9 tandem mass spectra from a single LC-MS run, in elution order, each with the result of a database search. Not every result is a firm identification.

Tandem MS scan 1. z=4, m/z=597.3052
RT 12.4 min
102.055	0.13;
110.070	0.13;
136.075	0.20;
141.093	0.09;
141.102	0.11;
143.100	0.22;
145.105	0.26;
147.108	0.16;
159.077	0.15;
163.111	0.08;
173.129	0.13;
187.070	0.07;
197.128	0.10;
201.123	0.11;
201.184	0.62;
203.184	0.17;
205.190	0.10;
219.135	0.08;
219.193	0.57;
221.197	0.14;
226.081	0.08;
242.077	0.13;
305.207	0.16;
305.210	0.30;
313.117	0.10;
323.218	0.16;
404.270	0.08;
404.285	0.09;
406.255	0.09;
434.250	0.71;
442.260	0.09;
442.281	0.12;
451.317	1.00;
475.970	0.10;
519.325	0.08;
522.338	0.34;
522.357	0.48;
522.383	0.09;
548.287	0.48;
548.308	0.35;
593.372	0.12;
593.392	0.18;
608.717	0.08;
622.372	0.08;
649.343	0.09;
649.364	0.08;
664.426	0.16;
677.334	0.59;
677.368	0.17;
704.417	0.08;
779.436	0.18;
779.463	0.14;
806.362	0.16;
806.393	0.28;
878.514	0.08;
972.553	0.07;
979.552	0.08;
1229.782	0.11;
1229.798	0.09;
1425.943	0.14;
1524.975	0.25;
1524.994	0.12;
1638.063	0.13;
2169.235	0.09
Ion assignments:
* 451.317 = y1
* 434.250 = b1
* 677.334 = b3
* 522.357 = y2
* 548.308 = b2
* 305.210 = cleaved tag
* 806.393 = b4
* 593.392 = y3
* 664.426 = y4
* 779.463 = y5
* 102.055 = Imm-E
* 649.343 = a3
* 406.255 = a1
* 878.514 = y6
ID: (itraq8)-ENEEN(deam)GSASALTVDAAAK(itraq8)
Probability correct: 0.75
Other possibilities: (itraq8)-ENEENGSASALTVDAAAK(itraq8) with an M+1 precursor - 0.15
The 1 Da shift has two readings: isotope or deamidation.
Protein's organism: Arachis hypogaea; Measured neutral mass: 2385.192 Da

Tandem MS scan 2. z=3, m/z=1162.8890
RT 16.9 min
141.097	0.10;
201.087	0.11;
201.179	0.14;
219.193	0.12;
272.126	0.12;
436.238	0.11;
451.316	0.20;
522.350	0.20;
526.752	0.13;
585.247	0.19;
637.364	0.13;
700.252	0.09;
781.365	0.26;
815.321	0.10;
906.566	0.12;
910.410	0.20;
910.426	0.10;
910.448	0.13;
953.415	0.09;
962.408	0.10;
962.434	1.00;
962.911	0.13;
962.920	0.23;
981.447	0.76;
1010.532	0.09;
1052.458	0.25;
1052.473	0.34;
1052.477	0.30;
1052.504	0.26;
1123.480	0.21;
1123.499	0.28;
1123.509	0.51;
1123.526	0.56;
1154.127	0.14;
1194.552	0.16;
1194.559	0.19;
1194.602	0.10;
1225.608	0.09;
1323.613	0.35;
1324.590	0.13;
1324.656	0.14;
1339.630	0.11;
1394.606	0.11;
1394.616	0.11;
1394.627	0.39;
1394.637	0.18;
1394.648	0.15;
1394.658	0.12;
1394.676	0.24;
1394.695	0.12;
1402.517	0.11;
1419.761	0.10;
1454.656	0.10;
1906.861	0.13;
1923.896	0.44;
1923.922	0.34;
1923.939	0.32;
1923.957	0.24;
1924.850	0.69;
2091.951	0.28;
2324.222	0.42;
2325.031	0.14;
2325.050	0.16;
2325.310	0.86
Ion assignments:
* 962.434 = y15++
* 981.447 = b6
* 1123.526 = b8
* 1923.896 = y15
* 1323.613 = b10
* 1052.477 = b7
* 2091.951 = y17
* 781.365 = b4
* 910.410 = b5
* 451.316 = y1
* 522.350 = y2
* 1194.559 = b9
* 585.247 = int. PPSSTD
* 1394.637 = b11
* 1906.861 = y15-NH3
* 1339.630 = y9
* 1454.656 = y10
* 1010.532 = y6
ID: (itraq8)-METDEAAAAEAPAPPSSTDN(deam)DVNMQDAK(itraq8) with an M+1 precursor
Probability correct: 0.60
Other possibilities: (itraq8)-METDEAAAAEAPAPPSSTDNDVN(deam)MQDAK(itraq8) with an M+1 precursor - 0.25; (itraq8)-METDEAAAAEAPAPPSSTDNDVNMQ(deam)DAK(itraq8) with an M+1 precursor - 0.05
Protein's organism: Arachis hypogaea; Measured neutral mass: 3485.645 Da (M+1 peak)

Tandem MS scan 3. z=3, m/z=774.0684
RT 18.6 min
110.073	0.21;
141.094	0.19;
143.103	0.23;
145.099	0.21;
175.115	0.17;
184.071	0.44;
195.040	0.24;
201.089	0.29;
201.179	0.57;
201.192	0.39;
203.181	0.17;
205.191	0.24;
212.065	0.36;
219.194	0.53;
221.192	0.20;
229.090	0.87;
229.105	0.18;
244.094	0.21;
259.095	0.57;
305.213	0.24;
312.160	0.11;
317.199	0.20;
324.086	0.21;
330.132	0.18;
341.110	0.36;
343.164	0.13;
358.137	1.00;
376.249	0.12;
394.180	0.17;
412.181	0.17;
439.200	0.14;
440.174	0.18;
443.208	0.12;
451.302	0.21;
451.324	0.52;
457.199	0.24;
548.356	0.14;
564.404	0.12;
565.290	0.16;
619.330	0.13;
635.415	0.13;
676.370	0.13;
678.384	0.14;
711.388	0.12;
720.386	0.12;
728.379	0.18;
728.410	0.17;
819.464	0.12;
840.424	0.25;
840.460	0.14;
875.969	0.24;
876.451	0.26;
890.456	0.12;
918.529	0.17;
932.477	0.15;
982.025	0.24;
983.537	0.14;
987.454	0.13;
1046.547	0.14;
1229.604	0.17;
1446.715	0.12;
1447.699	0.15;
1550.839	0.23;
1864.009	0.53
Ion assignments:
* 358.137 = b3
* 229.090 = b2
* 1864.009 = y14
* 451.324 = y1
* 212.065 = b2-NH3
* 341.110 = b3-NH3
* 305.213 = cleaved tag
* 875.969 = y13++
* 457.199 = b4
* 982.025 = y15++
* 1550.839 = y11
* 440.174 = b4-NH3
* 330.132 = int. AEE
* 918.529 = y6-H2O
* 439.200 = b4-H2O
* 1046.547 = y16++
* 343.164 = int. NEV
* 711.388 = y10++
* 564.404 = y2
ID: NNEVLAEEISERDEGALK(itraq8)
Probability correct: 0.90
Other possibilities: none found
Mass error: -1.2 ppm; Intensity explained: 39%; Cleavages seen: 8 of 17; Measured neutral mass: 2319.183 Da

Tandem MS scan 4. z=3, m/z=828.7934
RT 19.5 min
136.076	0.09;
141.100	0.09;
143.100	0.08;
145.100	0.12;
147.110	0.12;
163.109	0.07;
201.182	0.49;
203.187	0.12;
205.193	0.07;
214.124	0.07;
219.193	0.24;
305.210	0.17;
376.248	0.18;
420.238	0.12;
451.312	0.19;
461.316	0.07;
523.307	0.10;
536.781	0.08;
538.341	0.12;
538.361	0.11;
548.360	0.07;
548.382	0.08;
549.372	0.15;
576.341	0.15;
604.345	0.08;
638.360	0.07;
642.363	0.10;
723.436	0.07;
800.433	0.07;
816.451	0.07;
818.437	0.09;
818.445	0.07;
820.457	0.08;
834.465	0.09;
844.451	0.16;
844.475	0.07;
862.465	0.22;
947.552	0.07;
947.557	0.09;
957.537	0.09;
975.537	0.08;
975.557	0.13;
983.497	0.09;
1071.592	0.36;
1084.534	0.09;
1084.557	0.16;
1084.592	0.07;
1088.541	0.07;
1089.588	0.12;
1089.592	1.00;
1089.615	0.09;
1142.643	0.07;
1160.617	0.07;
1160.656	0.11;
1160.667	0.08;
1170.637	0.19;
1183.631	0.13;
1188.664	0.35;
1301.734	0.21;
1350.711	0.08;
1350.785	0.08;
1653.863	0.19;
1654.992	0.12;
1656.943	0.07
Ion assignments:
* 1089.592 = b7
* 1071.592 = b7-H2O
* 1188.664 = b8
* 862.465 = b5
* 1301.734 = b9
* 451.312 = y1
* 1170.637 = b8-H2O
* 305.210 = cleaved tag
* 844.451 = b5-H2O
* 1084.557 = y7
* 576.341 = b2
* 1183.631 = y8
* 975.557 = b6
* 538.341 = y2
* 642.363 = b9-H2O++
* 136.076 = Imm-Y
* 983.497 = y6
* 947.557 = a6
* 957.537 = b6-H2O
* 820.457 = y5
* 536.781 = b7-NH3++
* 1160.667 = a8
* 723.436 = y4
* 461.316 = b1
ID: (itraq8)-RDGQTLNVLVTYD(-h2o)ANSK(itraq8)
Probability correct: 0.85
Other possibilities: none found
Mass error: -0.4 ppm; Intensity explained: 51%; Cleavages seen: 13 of 16; Measured neutral mass: 2483.358 Da

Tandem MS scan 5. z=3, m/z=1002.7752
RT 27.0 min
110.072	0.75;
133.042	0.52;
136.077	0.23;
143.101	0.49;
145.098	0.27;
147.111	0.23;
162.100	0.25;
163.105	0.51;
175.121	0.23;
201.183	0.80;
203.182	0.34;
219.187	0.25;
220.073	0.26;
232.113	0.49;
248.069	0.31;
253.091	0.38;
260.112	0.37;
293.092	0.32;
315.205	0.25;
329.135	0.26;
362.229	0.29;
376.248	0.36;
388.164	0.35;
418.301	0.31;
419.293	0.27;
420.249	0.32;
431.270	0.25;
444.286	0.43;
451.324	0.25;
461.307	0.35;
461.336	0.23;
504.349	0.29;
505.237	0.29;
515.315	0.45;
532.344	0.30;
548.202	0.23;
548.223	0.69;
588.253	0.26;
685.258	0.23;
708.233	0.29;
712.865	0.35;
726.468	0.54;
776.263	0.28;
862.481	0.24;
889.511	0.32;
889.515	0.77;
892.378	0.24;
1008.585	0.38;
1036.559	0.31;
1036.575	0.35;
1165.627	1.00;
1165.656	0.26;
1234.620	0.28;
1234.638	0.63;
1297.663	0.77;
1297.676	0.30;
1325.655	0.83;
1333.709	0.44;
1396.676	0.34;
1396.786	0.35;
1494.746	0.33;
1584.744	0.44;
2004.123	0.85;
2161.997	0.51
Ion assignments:
* 1165.627 = b7
* 1325.655 = b8
* 889.515 = b5
* 1297.663 = a8
* 110.072 = Imm-H
* 548.223 = y5
* 726.468 = b4
* 133.042 = Imm-C(cam)
* 2161.997 = b15
* 515.315 = b2-NH3
* 1584.744 = b10
* 1008.585 = a6
* 712.865 = b9++
* 1036.575 = b6
* 461.307 = b1
* 293.092 = y2
* 532.344 = b2
* 504.349 = a2
* 708.233 = y6
* 315.205 = b3++
* 136.077 = Imm-Y
ID: (itraq8)-RAPPYFEC(cam)VC(cam)VDTFDHC(cam)PASC(cam)N
Probability correct: 0.99
Other possibilities: none found
Mass error: +5.5 ppm; Intensity explained: 41%; Cleavages seen: 14 of 21; Measured neutral mass: 3005.304 Da; Termini: one end was not made by the enzyme

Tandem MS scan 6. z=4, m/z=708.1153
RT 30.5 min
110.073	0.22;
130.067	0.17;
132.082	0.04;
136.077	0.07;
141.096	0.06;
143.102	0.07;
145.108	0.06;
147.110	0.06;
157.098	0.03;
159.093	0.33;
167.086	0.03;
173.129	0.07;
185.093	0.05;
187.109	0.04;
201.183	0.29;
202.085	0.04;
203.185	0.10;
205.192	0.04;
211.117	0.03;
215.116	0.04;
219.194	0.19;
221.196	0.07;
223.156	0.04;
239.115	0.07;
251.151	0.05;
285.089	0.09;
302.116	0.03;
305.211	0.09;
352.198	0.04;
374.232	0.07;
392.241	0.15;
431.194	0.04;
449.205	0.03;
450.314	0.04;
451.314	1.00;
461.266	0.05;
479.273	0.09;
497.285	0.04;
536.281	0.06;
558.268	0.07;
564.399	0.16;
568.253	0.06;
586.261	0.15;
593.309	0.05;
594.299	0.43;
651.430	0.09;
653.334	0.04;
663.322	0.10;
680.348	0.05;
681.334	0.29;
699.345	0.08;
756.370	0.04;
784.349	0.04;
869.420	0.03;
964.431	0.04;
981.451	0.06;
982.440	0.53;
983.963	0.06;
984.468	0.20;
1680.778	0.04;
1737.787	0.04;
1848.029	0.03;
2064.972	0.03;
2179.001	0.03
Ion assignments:
* 451.314 = y1
* 982.440 = b6
* 594.299 = b3
* 159.093 = Imm-W
* 681.334 = b4
* 110.073 = Imm-H
* 564.399 = y2
* 392.241 = b1
* 586.261 = int. PSYTH
* 663.322 = b4-H2O
* 651.430 = y3
* 479.273 = b2
* 305.211 = cleaved tag
* 699.345 = int. PSYTHI
* 136.077 = Imm-Y
* 239.115 = int. TH
* 374.232 = y4-H2O++
* 461.266 = b2-H2O
* 185.093 = int. PS
* 251.151 = int. HI
* 653.334 = a4
* 1680.778 = b12
* 223.156 = int. HI-CO
* 1737.787 = b13
* 784.349 = b11++
* 352.198 = int. THI
* 964.431 = b6-H2O
* 1848.029 = y14
* 211.117 = int. TH-CO
* 2179.001 = b17
* 2064.972 = b16
ID: (itraq8)-SSN(deam)SWDPSYTHIGIDVNSIK(itraq8)
Probability correct: 0.98
Other possibilities: none found
Mass error: -4.3 ppm; Intensity explained: 66%; Cleavages seen: 12 of 19; Protein's organism: Arachis hypogaea; Measured neutral mass: 2828.432 Da

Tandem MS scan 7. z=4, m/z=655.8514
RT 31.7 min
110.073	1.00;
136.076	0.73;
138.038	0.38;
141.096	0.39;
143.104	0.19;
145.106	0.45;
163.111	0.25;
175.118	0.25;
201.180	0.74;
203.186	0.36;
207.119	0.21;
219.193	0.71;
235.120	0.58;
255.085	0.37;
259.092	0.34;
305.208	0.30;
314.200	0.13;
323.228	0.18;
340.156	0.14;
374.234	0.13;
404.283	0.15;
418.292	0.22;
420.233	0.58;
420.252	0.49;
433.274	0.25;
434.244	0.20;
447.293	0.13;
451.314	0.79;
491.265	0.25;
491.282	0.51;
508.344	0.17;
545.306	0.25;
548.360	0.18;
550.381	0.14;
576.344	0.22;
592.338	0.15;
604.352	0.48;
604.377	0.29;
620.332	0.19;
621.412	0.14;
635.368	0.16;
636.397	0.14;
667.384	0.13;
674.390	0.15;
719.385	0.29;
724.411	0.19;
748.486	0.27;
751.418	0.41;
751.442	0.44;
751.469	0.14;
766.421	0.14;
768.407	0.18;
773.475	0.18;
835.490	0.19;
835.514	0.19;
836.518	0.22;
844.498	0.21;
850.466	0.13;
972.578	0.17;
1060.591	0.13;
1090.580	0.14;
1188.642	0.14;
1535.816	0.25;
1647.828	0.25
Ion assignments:
* 110.073 = Imm-H
* 136.076 = Imm-Y
* 420.233 = b1
* 491.282 = b2
* 604.352 = b3
* 751.418 = b4
* 748.486 = y6
* 1647.828 = b12
* 175.118 = y1
* 1535.816 = y13
* 836.518 = y7 isotope
* 835.514 = y7
* 768.407 = y13++
* 972.578 = y8
ID: (itraq8)-N(deam)ALFVPHYNTNAHSIIYALR with an M+1 precursor
Probability correct: 0.70
Other possibilities: none found
Measured neutral mass: 2619.376 Da (M+1 peak)

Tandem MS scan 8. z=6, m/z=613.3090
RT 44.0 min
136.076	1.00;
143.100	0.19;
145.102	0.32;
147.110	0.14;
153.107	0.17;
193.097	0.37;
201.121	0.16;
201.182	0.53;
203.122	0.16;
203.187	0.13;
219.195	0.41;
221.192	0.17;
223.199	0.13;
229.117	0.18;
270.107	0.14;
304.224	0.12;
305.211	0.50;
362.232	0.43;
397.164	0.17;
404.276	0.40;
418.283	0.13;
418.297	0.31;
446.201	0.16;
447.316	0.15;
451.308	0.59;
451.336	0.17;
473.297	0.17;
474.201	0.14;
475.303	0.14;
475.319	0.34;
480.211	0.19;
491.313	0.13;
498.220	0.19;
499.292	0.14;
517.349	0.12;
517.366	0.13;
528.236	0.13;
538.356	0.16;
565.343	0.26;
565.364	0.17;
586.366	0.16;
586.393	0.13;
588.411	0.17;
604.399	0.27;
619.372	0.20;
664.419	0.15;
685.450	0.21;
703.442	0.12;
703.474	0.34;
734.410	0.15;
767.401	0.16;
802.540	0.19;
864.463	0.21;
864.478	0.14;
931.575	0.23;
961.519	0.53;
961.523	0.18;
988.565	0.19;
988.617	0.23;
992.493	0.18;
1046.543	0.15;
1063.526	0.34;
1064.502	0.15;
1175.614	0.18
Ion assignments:
* 305.211 = cleaved tag
* 404.276 = b1
* 1063.526 = b8
* 619.372 = b3
* 961.523 = y7
* 992.493 = b7
* 565.364 = y3
* 473.297 = b2-H2O
* 734.410 = b4
* 864.478 = y6
* 491.313 = b2
ID: (itraq8)-VSQN(deam)GSNAPGDGFAFFIAPTDTTIPPN(deam)SGGK(itraq8)
Probability correct: 0.80
Other possibilities: (itraq8)-VSQNGSN(deam)APGDGFAFFIAPTDTTIPPN(deam)SGGK(itraq8) - 0.05
The fragments leave the site open.
Measured neutral mass: 3673.810 Da

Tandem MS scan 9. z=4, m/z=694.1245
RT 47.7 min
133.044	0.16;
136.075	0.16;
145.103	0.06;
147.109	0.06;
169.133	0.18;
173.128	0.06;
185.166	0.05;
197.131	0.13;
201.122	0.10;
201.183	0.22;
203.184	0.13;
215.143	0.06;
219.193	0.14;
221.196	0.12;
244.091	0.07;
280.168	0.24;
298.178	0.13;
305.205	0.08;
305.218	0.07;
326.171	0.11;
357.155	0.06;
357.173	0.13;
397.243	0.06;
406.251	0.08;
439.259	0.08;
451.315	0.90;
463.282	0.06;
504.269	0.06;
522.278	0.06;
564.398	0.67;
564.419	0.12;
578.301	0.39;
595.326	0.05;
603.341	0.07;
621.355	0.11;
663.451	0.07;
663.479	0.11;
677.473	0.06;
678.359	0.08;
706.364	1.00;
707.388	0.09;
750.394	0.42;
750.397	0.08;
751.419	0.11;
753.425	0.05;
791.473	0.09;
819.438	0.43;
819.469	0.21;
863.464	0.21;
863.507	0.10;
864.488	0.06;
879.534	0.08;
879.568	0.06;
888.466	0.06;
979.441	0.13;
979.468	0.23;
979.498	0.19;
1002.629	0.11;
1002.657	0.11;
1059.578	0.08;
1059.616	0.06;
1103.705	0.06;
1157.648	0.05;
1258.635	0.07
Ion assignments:
* 706.364 = b4
* 451.315 = y1
* 564.398 = y2
* 819.438 = b5
* 578.301 = b3
* 979.468 = b6
* 133.044 = Imm-C(cam)
* 136.075 = Imm-Y
* 357.173 = int. N(deam)QI
* 663.479 = y3
* 201.122 = int. VT
* 406.251 = b1
* 879.534 = y5
* 1258.635 = b9-H2O
* 244.091 = int. N(deam)Q
* 397.243 = int. PVTV
* 173.128 = int. VT-CO
* 463.282 = b2
* 357.155 = int. C(cam)PV
* 1157.648 = y7
ID: (itraq8)-TGN(deam)QIC(cam)PVTVLQDYSEVIK(itraq8)
Probability correct: 0.98
Other possibilities: none found
Mass error: -5.0 ppm; Intensity explained: 50%; Cleavages seen: 11 of 18; Protein's organism: Arachis hypogaea; Measured neutral mass: 2772.469 Da

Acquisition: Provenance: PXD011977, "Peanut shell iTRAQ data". Organism: Arachis hypogaea. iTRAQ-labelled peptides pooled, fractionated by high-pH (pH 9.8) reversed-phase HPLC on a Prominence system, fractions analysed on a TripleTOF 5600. Conditions of this sample: run type: fraction series; material: shell; extract: high-pH reversed-phase peptide fraction; itraq channels: mixed treatment conditions. The proteins were cleaved with trypsin. Acquisition instrument: TripleTOF 5600.